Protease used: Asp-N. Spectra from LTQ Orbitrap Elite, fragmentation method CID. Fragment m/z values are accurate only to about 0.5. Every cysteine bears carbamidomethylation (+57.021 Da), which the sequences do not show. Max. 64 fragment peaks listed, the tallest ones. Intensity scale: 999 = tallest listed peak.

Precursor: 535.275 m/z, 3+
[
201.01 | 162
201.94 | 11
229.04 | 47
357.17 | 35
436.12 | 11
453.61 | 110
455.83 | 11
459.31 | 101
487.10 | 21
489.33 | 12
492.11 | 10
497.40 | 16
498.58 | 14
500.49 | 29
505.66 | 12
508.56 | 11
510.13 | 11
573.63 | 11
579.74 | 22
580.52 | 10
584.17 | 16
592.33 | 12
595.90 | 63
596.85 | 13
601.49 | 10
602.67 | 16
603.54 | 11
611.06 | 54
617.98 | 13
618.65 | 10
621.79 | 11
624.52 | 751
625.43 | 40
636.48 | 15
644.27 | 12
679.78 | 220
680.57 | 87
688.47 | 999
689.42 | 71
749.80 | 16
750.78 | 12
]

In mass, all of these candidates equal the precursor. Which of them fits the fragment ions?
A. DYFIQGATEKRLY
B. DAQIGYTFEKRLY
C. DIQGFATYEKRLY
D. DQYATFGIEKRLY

The answer is C, DIQGFATYEKRLY. Matched b and y ions by option: 1 for A, 2 for B, 8 for C and 2 for D.

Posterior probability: 99%
Peak annotations:
487.10  y7^2
595.90  y9^2
624.52  y10^2
688.47  y11^2
459.31  y11^3
229.04  b2
357.17  b3
201.01  a2
453.61  y11-H2O^3 or y11-NH3^3
679.78  y11-H2O^2 or y11-NH3^2